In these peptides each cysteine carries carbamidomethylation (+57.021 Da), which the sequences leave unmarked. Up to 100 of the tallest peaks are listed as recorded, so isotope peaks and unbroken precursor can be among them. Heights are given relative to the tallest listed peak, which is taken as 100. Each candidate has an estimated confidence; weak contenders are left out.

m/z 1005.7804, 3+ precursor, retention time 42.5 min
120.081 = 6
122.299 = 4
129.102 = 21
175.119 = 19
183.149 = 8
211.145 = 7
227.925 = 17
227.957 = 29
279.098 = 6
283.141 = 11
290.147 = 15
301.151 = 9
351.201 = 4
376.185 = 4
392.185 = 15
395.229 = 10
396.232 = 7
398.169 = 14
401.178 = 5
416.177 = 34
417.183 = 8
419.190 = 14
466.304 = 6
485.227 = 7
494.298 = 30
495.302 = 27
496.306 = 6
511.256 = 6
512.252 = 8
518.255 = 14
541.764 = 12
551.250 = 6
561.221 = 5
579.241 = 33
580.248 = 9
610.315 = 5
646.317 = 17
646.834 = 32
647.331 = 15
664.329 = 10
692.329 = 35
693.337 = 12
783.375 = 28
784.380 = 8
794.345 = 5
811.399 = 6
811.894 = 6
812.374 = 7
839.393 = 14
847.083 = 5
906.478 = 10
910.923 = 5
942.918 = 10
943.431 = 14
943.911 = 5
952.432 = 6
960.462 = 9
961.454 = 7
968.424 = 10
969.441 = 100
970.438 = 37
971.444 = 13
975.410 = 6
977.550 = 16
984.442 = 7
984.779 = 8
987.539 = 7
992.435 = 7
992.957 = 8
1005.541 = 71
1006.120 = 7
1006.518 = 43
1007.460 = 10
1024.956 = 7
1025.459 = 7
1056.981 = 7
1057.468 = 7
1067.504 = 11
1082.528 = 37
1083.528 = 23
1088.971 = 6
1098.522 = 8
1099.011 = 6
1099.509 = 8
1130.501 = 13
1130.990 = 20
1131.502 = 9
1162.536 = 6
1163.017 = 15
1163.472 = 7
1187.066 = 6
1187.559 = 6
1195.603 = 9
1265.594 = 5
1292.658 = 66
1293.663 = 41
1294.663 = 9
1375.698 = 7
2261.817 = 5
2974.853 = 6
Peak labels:
| m/z | ion |
|---|---|
| 969.441 | y8 |
| 1292.658 | y11 |
| 1293.663 | y11 M+1 |
| 970.438 | y8 M+1 |
| 1082.528 | y9 |
| 692.329 | b6 |
| 416.177 | b4 |
| 579.241 | b5 |
| 646.834 | y11^2 |
| 783.375 | y6 |
| 1083.528 | y9 M+1 |
| 175.119 | y1 |
| 646.317 | y5 |
| 647.331 | y11^2 M+1 |
| 290.147 | y2 |
| 392.185 | y6^2 |
| 398.169 | b4-18 |
| 839.393 | b7 |
| 518.255 | y4 |
| 419.190 | y3 |
| 971.444 | y8 M+2 |
| 693.337 | b6 M+1 |
| 541.764 | y9^2 |
| 1067.504 | b9 |
| 283.141 | b3-18 |
| 968.424 | b8 |
| 664.329 | a6 |
| 580.248 | b5 M+1 |
| 1195.603 | y10 |
| 1294.663 | y11 M+2 |
| 301.151 | b3 |
| 183.149 | int. PL-28 |
| 417.183 | b4 M+1 |
| 784.380 | y6 M+1 |
| 984.779 | precursor-64^3 M+1 |
| 1375.698 | y12-64 |
| 984.442 | precursor-64^3 |
| 211.145 | int. PL |
| 485.227 | y8^2 |
| 120.081 | immonium F |
| 811.399 | a7 |
| 551.250 | a5 |
| 279.098 | int. DY |
| 1088.971 | y18^2 |
| 401.178 | y3-18 |
| 376.185 | int. FEV |
Suggested sequence: DGKDYIFEVM[Oxidation]DCSM[Oxidation]PLIGEHQVEDR
Chance of being right: 99%
PTMs: oxidation on M10 and oxidation on M14 | Formula: C127H195N33O46S3 | Error: +3.2 ppm | Bonds covered: 17 of 24 | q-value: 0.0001 | Protein's organism: Mus musculus | Order not shown by the fragments: D1-K3, M10-M14, G18-E19

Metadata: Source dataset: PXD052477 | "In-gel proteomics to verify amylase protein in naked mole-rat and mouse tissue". The study's record names Mus musculus and Heterocephalus glaber. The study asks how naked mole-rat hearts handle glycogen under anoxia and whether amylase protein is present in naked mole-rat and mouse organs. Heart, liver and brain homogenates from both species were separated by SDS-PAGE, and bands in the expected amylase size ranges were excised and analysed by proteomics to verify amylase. Conditions of this sample: extract: in-gel tryptic digest. Digestion of the proteins employed trypsin. The fragmentation method was HCD, and the measurements were made on Orbitrap Exploris 480.